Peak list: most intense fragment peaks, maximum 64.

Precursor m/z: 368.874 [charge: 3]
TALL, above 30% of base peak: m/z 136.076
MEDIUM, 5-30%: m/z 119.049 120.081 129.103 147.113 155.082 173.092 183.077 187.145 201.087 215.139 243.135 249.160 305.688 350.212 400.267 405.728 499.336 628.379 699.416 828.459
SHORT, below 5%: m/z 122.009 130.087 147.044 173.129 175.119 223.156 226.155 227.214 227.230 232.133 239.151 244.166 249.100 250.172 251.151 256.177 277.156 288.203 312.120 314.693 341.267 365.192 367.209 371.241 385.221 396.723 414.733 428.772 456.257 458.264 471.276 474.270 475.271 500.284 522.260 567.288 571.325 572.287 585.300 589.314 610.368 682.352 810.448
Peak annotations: 147.113 y1+; 244.166 y2+; 400.267 y3+; 499.336 y4+; 250.172 y4++; 628.379 y5+; 314.693 y5++; 699.416 y6+; 350.212 y6++; 828.459 y7+; 414.733 y7++; 471.276 y8++; 277.156 b2+; 129.103 y1-H2O+; 130.087 y1-NH3+; 226.155 y2-H2O+; 610.368 y5-H2O+; 305.688 y5-H2O++; 810.448 y7-H2O+; 405.728 y7-H2O++; 249.160 a2+; 173.092 int EA-CO; 183.077 int EA-H2O; 201.087 int EA; 215.139 int IE-CO; 243.135 int IE; 256.177 int VR; 367.209 int EVR-H2O; 385.221 int EVR; 456.257 int AEVR; 136.076 imm(Y)
Match: YIEAEVRPK (confidence 0.99)
Modifications: none
Chemical formula: C50H81N13O15
Calculated monoisotopic mass: 1103.5975 Da
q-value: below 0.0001
Organism: Danio rerio
Neutral mass: 1103.600 Da

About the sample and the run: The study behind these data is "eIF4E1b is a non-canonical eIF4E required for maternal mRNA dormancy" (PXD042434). The sample comes from Danio rerio. The digesting enzyme was trypsin. The technique used to fragment the peptides was HCD.